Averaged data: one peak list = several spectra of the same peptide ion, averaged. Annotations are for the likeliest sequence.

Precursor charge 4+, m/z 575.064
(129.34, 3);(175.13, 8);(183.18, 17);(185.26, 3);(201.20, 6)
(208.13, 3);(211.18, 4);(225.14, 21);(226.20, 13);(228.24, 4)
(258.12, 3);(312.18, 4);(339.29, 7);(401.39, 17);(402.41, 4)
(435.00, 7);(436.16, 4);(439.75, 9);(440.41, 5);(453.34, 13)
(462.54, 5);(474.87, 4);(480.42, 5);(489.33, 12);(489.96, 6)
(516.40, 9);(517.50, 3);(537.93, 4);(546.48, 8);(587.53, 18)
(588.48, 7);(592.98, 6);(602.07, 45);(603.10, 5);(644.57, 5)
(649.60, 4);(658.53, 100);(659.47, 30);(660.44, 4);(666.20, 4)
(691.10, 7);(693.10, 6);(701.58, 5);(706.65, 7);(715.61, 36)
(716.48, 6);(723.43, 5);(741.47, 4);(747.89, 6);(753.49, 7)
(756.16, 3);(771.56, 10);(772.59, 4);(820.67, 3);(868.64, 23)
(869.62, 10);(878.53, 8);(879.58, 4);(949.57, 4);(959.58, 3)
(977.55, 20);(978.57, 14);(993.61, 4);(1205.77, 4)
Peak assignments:
* 175.13 = y1
* 401.39 = y3
* 201.20 = y3++
* 516.40 = y4
* 587.53 = y5
* 771.56 = y7
* 868.64 = y8
* 435.00 = y8++
* 993.61 = y19++
* 225.14 = b2
* 312.18 = b3
* 741.47 = b8
* 878.53 = b9
* 439.75 = b9++
* 977.55 = b10
* 489.33 = b10++
* 537.93 = b11++
* 602.07 = b12++
* 715.61 = b14++
* 820.67 = b16++
* 753.49 = y7-H2O
* 1205.77 = y11-H2O
* 183.18 = b4-H2O++
* 723.43 = b8-H2O
* 959.58 = b10-H2O
* 658.53 = y6 or b13++
* 402.41 = y3 isotope
* 517.50 = y4 isotope
* 588.48 = y5 isotope
* 772.59 = y7 isotope
* 869.62 = y8 isotope
* 879.58 = b9 isotope
* 978.57 = b10 isotope
Ranked matches:
1) SHSATGSLHVPQLNPIAADILR (very strong, 99%)
Modified residues: none
Chemical formula: C100H165N31O31
Calculated mass: 2296.2288 Da
Explained intensity: 70%

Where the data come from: Sample species: Zea mays. Fragmentation technique: HCD. Expect fragment mass errors of up to 0.5 m/z.